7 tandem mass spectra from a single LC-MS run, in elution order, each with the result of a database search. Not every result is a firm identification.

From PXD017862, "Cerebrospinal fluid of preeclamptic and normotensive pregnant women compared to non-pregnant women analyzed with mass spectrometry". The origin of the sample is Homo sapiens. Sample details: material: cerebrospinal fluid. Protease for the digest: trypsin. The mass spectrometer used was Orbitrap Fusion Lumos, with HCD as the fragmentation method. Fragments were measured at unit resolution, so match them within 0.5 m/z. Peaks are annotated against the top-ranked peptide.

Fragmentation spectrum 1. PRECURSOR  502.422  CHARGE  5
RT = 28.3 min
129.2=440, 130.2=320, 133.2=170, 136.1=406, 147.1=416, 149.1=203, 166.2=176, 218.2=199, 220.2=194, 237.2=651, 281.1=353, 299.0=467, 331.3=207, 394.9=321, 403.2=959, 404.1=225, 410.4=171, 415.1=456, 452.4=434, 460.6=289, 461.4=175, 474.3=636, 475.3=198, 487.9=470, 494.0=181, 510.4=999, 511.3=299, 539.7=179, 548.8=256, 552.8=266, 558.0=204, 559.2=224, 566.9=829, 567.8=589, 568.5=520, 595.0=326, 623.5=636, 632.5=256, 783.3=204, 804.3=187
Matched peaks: y1 = 147.1, a1 = 133.2, immonium Y = 136.1
Hits:
- C[+57.0215]DQYWPADGSEEYGNFLVTQK picked at isotope +1 (35%)

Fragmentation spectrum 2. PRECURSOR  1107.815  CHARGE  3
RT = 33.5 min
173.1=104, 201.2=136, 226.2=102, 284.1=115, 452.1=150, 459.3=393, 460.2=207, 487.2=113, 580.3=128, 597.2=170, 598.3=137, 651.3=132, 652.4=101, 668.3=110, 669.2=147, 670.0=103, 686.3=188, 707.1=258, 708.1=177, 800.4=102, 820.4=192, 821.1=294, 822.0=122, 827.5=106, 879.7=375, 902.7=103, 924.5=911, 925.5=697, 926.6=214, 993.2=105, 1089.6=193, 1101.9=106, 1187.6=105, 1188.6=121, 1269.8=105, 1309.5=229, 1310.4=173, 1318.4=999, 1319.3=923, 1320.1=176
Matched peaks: y4 = 459.3, y8 = 827.5, y9 = 924.5, y23++ = 1269.8, y24++ = 1318.4, b2 = 201.2, b5 = 487.2, b7 = 686.3, b6-H2O = 597.2, b7-H2O = 668.3, b7-NH3 = 669.2, a2 = 173.1, p-H2O+++ = 1101.9
Hits:
- AEGNN[+0.9840]QAPGEEEEEEEEATNTHPPASLPSQK picked at isotope +1 (50%)

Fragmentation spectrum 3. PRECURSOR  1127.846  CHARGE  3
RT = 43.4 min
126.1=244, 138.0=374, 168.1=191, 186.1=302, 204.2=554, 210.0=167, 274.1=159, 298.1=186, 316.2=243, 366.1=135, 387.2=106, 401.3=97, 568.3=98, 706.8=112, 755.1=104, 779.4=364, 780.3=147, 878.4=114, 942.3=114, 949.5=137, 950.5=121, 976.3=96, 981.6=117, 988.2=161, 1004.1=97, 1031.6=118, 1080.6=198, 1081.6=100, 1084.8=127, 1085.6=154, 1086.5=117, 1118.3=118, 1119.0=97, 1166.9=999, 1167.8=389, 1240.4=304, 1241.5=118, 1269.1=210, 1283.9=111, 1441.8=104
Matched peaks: y8 = 779.4, y9 = 878.4, y10 = 949.5, y11++ = 568.3, y24++ = 1118.3, y25++ = 1166.9, y26++ = 1240.4, y27++ = 1283.9, b3 = 316.2, b3-H2O = 298.1, a4 = 401.3, y8 isotope = 780.3
Hits:
- VDTIAADESFPSSSSSSSSSSSAAWAVGPHGAGQR picked at isotope +1 (85%)
Theoretical neutral mass: 3379.5189 Da
Cleavages seen: 9 of 34

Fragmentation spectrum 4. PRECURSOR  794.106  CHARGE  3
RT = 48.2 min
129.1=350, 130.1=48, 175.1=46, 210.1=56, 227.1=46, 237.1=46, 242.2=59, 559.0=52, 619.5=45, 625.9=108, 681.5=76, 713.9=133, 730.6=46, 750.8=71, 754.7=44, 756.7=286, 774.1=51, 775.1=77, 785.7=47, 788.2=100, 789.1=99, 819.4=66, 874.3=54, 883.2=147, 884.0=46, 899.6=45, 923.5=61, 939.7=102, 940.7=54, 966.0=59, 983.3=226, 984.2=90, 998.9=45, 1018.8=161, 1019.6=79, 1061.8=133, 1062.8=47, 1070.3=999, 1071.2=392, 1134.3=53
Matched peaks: none made
Hits: not identified

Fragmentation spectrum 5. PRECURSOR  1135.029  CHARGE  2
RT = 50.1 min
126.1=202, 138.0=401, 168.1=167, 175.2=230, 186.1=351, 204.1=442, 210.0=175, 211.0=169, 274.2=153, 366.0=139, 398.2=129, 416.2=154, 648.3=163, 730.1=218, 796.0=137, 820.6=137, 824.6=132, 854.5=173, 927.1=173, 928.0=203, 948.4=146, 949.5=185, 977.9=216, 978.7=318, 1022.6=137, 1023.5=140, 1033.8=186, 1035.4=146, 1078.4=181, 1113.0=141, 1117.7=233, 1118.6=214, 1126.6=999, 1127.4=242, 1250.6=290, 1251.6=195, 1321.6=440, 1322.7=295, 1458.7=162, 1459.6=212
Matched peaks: y1 = 175.2, y5 = 648.3, y8 = 1022.6, y10 = 1250.6, y11 = 1321.6, y12 = 1458.7, y12++ = 730.1, y16++ = 977.9, y18++ = 1078.4, b2 = 186.1, b4 = 416.2, b8 = 948.4, b2-H2O = 168.1, b4-H2O = 398.2, y10 isotope = 1251.6, y11 isotope = 1322.7
Hits:
- NAETFTFHADIC[+57.0215]TLSEKER (99%)
Theoretical neutral mass: 2268.0481 Da
Cleavages seen: 10 of 18

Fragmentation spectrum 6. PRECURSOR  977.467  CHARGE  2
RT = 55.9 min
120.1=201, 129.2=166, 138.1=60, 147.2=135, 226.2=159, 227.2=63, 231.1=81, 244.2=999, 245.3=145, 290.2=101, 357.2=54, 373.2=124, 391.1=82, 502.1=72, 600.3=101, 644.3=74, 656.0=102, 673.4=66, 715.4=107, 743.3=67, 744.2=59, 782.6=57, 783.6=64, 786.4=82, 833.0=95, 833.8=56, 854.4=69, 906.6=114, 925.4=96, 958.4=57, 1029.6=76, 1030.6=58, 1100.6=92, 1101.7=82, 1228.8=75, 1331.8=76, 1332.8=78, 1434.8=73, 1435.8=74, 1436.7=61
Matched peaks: y1 = 147.2, y2 = 244.2, y3 = 357.2, y6 = 644.3, y7 = 715.4, y9 = 958.4, y10 = 1029.6, y11 = 1100.6, y12 = 1228.8, y13 = 1331.8, y14 = 1434.8, y15++ = 782.6, y16++ = 833.0, y17++ = 906.6, b3 = 290.2, b4 = 391.1, b8 = 854.4, b9 = 925.4, b13++ = 656.0, y1-H2O = 129.2, y2-H2O = 226.2, b4-H2O = 373.2, b5-H2O = 502.1, immonium F = 120.1, y10 isotope = 1030.6, y11 isotope = 1101.7, y13 isotope = 1332.8, y14 isotope = 1435.8
Hits:
- AAFTECCQAADKAACLLPK (99%)
Theoretical neutral mass: 1952.9158 Da
Cleavages seen: 14 of 18

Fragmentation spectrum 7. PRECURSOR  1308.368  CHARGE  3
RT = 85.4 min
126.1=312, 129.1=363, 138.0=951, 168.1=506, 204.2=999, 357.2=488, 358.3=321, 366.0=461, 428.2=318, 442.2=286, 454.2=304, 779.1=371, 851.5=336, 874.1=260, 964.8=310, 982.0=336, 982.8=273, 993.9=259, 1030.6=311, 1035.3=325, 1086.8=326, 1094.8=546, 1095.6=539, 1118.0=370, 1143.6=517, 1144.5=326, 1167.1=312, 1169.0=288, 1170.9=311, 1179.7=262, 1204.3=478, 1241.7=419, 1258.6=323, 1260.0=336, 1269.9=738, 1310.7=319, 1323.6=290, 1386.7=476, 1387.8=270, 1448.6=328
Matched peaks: y3 = 357.2, y4 = 428.2, y10 = 1030.6, y11 = 1143.6, y12 = 1258.6, y14 = 1386.7, y19++ = 982.0, y26++ = 1323.6, y35+++ = 1204.3, b8 = 851.5, b11 = 1179.7, b17++ = 874.1, b21++ = 1094.8, b22+++ = 779.1, y1-H2O = 129.1, b5-H2O = 454.2, y22++ or y32+++ = 1118.0, y11 isotope = 1144.5, y14 isotope = 1387.8
Hits:
- LSITGTYDLKSVLGQLGITKVFSN[+0.9840]GADLSGVTEEAPLK (85%)
Theoretical neutral mass: 3922.0827 Da
Cleavages seen: 14 of 37